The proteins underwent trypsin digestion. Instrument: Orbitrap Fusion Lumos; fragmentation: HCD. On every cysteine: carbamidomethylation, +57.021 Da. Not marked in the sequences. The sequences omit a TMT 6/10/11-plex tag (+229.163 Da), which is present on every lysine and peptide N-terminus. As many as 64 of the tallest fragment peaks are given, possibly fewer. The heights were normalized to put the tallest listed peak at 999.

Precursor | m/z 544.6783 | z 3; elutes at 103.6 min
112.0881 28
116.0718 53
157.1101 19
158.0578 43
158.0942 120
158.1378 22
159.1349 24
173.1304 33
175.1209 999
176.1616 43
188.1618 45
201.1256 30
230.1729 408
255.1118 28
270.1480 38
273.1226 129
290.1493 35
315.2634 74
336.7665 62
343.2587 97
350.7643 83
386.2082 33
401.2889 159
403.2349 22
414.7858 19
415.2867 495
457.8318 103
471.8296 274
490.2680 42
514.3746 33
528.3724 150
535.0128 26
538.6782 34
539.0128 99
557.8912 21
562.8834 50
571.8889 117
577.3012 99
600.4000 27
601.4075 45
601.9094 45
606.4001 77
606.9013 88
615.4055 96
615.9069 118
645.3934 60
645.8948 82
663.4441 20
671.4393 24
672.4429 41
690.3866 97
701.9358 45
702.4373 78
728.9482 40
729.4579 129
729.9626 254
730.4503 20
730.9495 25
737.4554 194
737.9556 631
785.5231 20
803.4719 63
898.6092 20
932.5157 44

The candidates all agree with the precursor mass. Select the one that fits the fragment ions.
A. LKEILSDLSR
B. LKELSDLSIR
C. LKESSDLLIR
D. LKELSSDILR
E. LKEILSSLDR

Answer: E, LKEILSSLDR. Matched fragment ions of the b and y series: 14 for A, 10 for B, 10 for C, 11 for D and 17 for E.

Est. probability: 0.99
Ion assignments:
* 112.0881 = imm. R-NH3
* 157.1101 = y1-H2O
* 158.0942 = y1-NH3
* 173.1304 = LS-CO internal
* 175.1209 = y1
* 201.1256 = LS internal
* 230.1729 = cleaved tag
* 273.1226 = y2-NH3
* 290.1493 = y2
* 315.2634 = a1
* 343.2587 = b1
* 350.7643 = b2²⁺
* 386.2082 = y3-NH3
* 403.2349 = y3
* 415.2867 = b3²⁺
* 471.8296 = b4²⁺
* 490.2680 = y4
* 528.3724 = b5²⁺
* 538.6782 = prec-H2O³⁺
* 562.8834 = b6-H2O²⁺
* 571.8889 = b6²⁺
* 577.3012 = y5
* 600.4000 = KEI internal
* 606.4001 = b7-H2O²⁺
* 606.9013 = b7-H2O²⁺ iso1
* 615.4055 = b7²⁺
* 615.9069 = b7²⁺ iso1
* 645.3934 = y9²⁺
* 645.8948 = y9²⁺ iso1
* 690.3866 = y6
* 729.4579 = b9²⁺
* 803.4719 = y7
* 932.5157 = y8